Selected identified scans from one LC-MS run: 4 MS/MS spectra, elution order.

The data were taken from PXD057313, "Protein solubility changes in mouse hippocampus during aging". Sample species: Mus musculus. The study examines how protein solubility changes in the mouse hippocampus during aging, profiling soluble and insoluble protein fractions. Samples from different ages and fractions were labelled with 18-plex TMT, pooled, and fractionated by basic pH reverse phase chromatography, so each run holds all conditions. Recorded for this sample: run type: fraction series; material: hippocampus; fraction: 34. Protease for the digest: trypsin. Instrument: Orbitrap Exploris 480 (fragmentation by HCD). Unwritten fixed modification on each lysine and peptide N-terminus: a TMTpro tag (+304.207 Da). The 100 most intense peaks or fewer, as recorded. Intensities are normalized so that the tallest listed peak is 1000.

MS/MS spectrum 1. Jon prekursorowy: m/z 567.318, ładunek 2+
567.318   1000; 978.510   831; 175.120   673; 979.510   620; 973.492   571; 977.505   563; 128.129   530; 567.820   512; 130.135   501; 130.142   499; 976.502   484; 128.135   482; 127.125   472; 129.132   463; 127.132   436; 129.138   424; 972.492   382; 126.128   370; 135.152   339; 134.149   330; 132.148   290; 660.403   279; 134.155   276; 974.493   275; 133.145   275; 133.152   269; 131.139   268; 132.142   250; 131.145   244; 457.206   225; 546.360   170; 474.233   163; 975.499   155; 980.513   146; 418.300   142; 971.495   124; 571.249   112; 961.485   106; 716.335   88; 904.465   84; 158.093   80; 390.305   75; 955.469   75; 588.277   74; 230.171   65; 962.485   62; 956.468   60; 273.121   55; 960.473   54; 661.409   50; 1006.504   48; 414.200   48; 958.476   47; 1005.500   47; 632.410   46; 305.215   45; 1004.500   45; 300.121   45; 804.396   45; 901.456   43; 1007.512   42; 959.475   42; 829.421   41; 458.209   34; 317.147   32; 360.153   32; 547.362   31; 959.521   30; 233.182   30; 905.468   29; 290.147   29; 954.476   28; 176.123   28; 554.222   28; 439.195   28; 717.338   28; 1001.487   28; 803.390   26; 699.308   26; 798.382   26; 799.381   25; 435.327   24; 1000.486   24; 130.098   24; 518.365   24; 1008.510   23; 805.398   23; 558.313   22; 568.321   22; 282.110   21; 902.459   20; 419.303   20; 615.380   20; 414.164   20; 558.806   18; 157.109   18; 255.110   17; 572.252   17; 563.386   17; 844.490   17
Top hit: LQNPSDR
Confidence: 0.99
Cleavages seen: 5 of 6; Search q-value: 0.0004; Species: Mus musculus
Identified fragments:
126.13  reporter
127.13  reporter
127.13  reporter
128.13  reporter
128.14  reporter
129.13  reporter
129.14  reporter
130.14  reporter
130.14  reporter
131.14  reporter
131.15  reporter
132.14  reporter
132.15  reporter
133.15  reporter
133.15  reporter
134.15  reporter
134.16  reporter
135.15  reporter
157.11  y1-18
158.09  y1-17
175.12  y1
176.12  y1 13C
273.12  y2-17
282.11  internal PSD-18
290.15  y2
300.12  internal PSD
305.22  whole tag
360.15  y3-17
390.31  a1
414.16  internal NPSD
418.30  b1
419.30  b1 13C
457.21  y4-17
458.21  y4-17 13C
474.23  y4
518.37  a2
546.36  b2
547.36  b2 13C
558.31  p-18^2+
558.81  p-17^2+
567.32  p^2+
567.82  p^2+ 13C
568.32  p^2+ 13C2
571.25  y5-17
572.25  y5-17 13C
588.28  y5
632.41  a3
660.40  b3
661.41  b3 13C
699.31  y6-17
716.34  y6
717.34  y6 13C
844.49  b5
959.52  b6

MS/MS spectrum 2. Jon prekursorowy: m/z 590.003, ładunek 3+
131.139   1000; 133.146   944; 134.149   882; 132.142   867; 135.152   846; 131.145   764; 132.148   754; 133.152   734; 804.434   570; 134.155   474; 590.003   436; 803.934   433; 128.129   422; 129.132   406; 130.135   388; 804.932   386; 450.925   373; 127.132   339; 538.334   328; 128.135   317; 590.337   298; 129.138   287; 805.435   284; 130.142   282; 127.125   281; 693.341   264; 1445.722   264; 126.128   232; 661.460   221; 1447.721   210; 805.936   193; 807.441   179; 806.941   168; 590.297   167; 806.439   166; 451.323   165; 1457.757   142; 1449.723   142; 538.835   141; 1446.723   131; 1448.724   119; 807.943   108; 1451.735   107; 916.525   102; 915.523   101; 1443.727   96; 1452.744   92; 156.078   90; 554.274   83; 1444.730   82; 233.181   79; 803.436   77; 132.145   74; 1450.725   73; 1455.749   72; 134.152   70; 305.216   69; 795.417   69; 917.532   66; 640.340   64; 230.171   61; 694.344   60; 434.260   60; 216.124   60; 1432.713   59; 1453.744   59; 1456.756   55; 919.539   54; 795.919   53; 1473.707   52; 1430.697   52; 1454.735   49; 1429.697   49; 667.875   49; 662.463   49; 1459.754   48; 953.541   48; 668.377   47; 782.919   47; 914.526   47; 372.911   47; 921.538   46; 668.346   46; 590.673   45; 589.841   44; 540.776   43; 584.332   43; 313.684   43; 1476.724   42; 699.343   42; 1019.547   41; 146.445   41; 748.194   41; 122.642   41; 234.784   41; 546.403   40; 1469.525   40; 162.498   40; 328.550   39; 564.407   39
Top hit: EGSDSGNRPIK
Confidence: 0.98
Cleavages seen: 5 of 10; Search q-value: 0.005; Species: Mus musculus
Identified fragments:
126.13  reporter
127.13  reporter
127.13  reporter
128.13  reporter
128.14  reporter
129.13  reporter
129.14  reporter
130.14  reporter
130.14  reporter
131.14  reporter
131.15  reporter
132.14  reporter
132.15  reporter
132.15  reporter
133.15  reporter
133.15  reporter
134.15  reporter
134.15  reporter
134.16  reporter
135.15  reporter
305.22  whole tag
434.26  b1
451.32  y1
538.33  y7^2+
538.84  y7^2+ 13C
554.27  b8^2+
564.41  y2
584.33  p-17^3+
590.00  p^3+
590.34  p^3+ 13C
590.67  p^3+ 13C2
661.46  y3
662.46  y3 13C
667.88  y10^2+
668.38  y10^2+ 13C
693.34  b4
694.34  b4 13C

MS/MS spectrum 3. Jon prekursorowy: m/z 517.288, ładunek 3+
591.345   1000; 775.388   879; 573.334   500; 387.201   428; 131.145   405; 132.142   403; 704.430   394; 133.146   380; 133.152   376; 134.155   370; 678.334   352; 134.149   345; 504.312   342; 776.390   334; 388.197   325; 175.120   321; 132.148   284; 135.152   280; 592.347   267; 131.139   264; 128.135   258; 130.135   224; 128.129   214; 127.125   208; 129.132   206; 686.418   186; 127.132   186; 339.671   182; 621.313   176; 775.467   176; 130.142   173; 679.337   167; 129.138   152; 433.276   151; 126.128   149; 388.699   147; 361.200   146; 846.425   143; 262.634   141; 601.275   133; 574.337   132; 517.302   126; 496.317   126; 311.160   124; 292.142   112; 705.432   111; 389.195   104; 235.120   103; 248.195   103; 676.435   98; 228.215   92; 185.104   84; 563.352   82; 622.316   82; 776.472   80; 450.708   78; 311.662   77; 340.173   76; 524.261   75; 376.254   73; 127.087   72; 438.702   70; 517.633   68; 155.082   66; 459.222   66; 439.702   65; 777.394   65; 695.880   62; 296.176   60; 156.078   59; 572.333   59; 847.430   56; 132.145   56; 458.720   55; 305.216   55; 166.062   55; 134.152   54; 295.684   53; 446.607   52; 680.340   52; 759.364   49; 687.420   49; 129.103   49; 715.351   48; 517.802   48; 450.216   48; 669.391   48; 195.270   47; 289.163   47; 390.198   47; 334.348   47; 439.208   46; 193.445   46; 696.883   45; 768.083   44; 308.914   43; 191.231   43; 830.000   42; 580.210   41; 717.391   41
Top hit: AGASLAPGPHPDR
Confidence: 0.99
Cleavages seen: 11 of 12; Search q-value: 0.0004; Species: Mus musculus
Identified fragments:
126.13  reporter
127.09  internal PG-28
127.13  reporter
127.13  reporter
128.13  reporter
128.14  reporter
129.13  reporter
129.14  reporter
130.14  reporter
130.14  reporter
131.14  reporter
131.15  reporter
132.14  reporter
132.15  reporter
132.15  reporter
133.15  reporter
133.15  reporter
134.15  reporter
134.15  reporter
134.16  reporter
135.15  reporter
155.08  internal PG
175.12  y1
235.12  internal PH
262.63  y4^2+
292.14  internal GPH
305.22  whole tag
311.16  y5^2+
311.66  y5^2+ 13C
339.67  y6^2+
340.17  y6^2+ 13C
376.25  b1
387.20  y3
388.20  y7^2+
388.70  y7^2+ 13C
389.20  internal PGPH
390.20  internal PGPH 13C
433.28  b2
504.31  b3
524.26  y4
563.35  a4
573.33  b4-18
574.34  b4-18 13C
591.35  b4
592.35  b4 13C
601.28  internal PGPHPD
621.31  y5
622.32  y5 13C
676.44  a5
678.33  y6
679.34  y6 13C
680.34  y6 13C2
686.42  b5-18
687.42  b5-18 13C
704.43  b5
705.43  b5 13C
775.39  y7
775.47  b6
776.39  y7 13C
776.47  b6 13C
777.39  y7 13C2
846.43  y8
847.43  y8 13C

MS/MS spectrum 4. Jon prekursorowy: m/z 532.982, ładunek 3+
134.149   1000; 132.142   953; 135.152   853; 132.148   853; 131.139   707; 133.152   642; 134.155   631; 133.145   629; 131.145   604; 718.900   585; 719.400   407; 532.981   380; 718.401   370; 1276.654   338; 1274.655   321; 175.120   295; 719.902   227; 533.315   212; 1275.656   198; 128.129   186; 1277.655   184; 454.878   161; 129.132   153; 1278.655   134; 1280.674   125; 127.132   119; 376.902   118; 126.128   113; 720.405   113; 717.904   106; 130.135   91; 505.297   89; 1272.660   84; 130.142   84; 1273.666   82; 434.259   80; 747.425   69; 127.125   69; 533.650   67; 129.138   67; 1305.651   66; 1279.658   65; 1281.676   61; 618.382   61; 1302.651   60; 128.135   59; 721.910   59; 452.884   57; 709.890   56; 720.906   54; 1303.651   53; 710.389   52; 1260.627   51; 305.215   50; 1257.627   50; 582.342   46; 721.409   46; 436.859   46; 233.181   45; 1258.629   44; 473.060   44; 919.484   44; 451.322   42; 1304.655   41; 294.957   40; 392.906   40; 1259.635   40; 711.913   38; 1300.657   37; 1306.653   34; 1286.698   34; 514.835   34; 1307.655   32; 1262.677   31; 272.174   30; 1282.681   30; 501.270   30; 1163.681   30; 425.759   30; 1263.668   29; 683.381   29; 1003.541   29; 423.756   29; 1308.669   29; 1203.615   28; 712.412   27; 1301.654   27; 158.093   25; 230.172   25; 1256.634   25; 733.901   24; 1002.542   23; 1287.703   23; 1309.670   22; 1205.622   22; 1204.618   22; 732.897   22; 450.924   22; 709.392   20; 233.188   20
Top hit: EALEQKDR
Confidence: 0.99
Cleavages seen: 5 of 7; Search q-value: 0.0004; Species: Mus musculus
Identified fragments:
126.13  reporter
127.13  reporter
127.13  reporter
128.13  reporter
128.14  reporter
129.13  reporter
129.14  reporter
130.14  reporter
130.14  reporter
131.14  reporter
131.15  reporter
132.14  reporter
132.15  reporter
133.15  reporter
133.15  reporter
134.15  reporter
134.16  reporter
135.15  reporter
158.09  y1-17
175.12  y1
305.22  whole tag
425.76  y4^2+
434.26  b1
505.30  b2
532.98  p^3+
533.32  p^3+ 13C
533.65  p^3+ 13C2
582.34  y7^2+
618.38  b3
711.91  b7^2+
712.41  b7^2+ 13C
747.43  b4
1163.68  y7